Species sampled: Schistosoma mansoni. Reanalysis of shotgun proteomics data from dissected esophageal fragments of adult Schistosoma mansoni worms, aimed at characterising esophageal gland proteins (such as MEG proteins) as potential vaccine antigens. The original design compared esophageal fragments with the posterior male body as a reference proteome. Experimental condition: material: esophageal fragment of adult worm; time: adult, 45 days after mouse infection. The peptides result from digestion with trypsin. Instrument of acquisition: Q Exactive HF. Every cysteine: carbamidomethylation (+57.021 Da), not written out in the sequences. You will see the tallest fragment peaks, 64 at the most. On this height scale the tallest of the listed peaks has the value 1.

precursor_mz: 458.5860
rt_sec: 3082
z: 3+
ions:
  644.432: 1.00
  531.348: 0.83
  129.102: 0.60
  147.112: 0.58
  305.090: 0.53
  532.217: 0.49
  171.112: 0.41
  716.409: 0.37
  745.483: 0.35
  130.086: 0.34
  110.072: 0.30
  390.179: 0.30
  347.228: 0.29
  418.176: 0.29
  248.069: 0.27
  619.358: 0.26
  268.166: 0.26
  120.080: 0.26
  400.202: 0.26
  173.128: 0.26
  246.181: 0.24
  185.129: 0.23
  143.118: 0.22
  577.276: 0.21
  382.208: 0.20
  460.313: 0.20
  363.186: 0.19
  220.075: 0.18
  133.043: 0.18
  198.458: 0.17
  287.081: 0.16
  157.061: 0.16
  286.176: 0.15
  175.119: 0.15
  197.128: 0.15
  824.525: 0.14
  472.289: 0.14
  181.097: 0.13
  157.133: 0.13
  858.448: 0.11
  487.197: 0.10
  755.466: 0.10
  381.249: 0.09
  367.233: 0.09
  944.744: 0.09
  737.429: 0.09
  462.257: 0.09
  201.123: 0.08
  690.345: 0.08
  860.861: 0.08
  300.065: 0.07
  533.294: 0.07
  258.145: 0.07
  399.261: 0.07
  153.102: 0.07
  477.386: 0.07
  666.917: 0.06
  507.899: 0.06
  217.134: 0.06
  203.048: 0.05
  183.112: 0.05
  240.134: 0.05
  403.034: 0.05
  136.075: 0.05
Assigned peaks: 147.112: y1; 246.181: y2; 347.228: y3; 460.313: y4; 531.348: y5; 644.432: y6; 745.483: y7; 248.069: b2; 305.090: b3; 418.176: b4; 532.217: b5; 129.102: y1-H2O; 130.086: y1-NH3; 824.525: y8-H2O; 287.081: b3-H2O; 133.043: a1; 220.075: a2; 390.179: a4; 143.118: internal-GI-CO; 157.133: internal-IA-CO; 171.112: internal-GI; 173.128: internal-TV-CO; 183.112: internal-TV-H2O; 185.129: internal-IA; 201.123: internal-TV; 240.134: internal-SGI-H2O; 258.145: internal-SGI; 268.166: internal-TIA-H2O; 286.176: internal-TIA; 382.208: internal-GINP; 399.261: internal-TIAL
Top hit: CSGINPTIALTVK [secure]
Monoisotopic mass: 1372.7384 Da
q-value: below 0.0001
Precursor neutral mass: 1372.736 Da
Residues whose order the peaks leave open: C1-S2